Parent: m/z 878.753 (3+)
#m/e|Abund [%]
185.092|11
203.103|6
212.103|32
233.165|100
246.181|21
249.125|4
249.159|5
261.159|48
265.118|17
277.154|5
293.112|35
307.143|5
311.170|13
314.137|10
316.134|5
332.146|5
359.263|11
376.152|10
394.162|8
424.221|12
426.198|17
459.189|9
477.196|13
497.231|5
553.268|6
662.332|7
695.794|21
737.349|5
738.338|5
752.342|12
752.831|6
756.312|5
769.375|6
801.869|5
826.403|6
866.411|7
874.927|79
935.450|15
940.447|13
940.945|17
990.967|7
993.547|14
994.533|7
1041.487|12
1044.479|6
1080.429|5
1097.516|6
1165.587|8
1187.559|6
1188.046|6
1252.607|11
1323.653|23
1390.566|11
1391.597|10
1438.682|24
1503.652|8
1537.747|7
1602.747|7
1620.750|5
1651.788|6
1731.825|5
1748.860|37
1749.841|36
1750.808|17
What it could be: {"FIYETTMPNVDASGDDRYAEIVK": 0.99}
Modifications: none
Theoretical neutral mass: 2633.2319 Da
Taxon: Cupriavidus metallidurans
Observed mass: 2633.237 Da
Order not fixed by the main ion series: F1-I2, G14-D15, D16-E20, V22-K23
Annotation:
185.092,internal-TT-H2O
203.103,internal-TT
212.103,internal-PN
233.165,a2
246.181,y2
249.159,internal-IY-CO
261.159,b2
265.118,internal-YE-CO
277.154,internal-IY
293.112,internal-YE
311.170,internal-PNV
314.137,internal-ETT-H2O
332.146,internal-ETT
359.263,y3
376.152,internal-YET-H2O
394.162,internal-YET
424.221,b3
426.198,internal-PNVD
553.268,b4
662.332,y12++
737.349,b6-H2O
769.375,y14++
826.403,y15++
866.411,y16-NH3++
874.927,y16++
940.447,y17++
940.945,y17++ 13C
990.967,y18++
993.547,y8
1041.487,y19++
1097.516,b9
1165.587,y10
1187.559,y21++
1252.607,y11
1323.653,y12
1438.682,y13
1537.747,y14
1651.788,y15
1731.825,y16-NH3
1748.860,y16

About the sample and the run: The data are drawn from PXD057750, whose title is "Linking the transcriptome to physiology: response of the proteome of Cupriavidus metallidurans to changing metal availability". Organism(s): Cupriavidus metallidurans CH34. Proteins were digested with trypsin. Fragmentation: HCD; instrument: Orbitrap Exploris 480.